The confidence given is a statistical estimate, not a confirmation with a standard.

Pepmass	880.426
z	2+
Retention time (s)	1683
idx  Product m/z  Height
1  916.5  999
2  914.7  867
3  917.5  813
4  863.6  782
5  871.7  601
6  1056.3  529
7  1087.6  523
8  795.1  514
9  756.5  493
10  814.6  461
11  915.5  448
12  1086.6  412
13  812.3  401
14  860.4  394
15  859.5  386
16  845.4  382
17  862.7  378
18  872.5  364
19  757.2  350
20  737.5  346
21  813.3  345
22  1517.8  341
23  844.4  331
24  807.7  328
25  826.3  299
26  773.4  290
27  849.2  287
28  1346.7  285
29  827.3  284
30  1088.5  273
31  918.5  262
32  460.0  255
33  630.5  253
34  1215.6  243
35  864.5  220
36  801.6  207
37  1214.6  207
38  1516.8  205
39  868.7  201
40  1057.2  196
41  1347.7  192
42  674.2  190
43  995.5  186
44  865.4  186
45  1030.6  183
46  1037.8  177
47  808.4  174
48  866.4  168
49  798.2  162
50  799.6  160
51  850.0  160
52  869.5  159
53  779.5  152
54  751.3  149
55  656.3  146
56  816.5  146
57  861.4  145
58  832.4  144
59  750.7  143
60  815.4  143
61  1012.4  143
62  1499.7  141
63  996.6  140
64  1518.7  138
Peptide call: ASQSGDGAGLGPSSSSGLPK
Estimated probability: 0.90
Elemental formula: C71H118N22O30
Theoretical neutral mass: 1758.8384 Da
Matched intensity: 26%
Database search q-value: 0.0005
Protein's organism: Chlamydomonas reinhardtii
Observed mass: 1758.837 Da
Residues the ladder does not order: A1-S2, S4-D6, G7-A8, G9-L10, P12-S16, G17-L18, P19-K20
Identified fragments:
* 656.3 = b8-H2O
* 674.2 = b8
* 737.5 = y17^2+
* 801.6 = y18^2+
* 826.3 = b10-H2O
* 844.4 = b10
* 859.5 = y9
* 871.7 = precursor-H2O^2+
* 916.5 = y10
* 1012.4 = y11-NH3
* 1086.6 = y12
* 1214.6 = y14
* 1346.7 = b16
* 1347.7 = b16 13C
* 1499.7 = b18-NH3
* 1516.8 = b18

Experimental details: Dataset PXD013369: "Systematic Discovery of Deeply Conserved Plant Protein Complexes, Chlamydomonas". Sample from Chlamydomonas reinhardtii. Sample conditions: run type: fraction series; material: whole cells; fraction: 50. Digested with trypsin. These are CID spectra. Fragment m/z values are accurate only to about 0.5.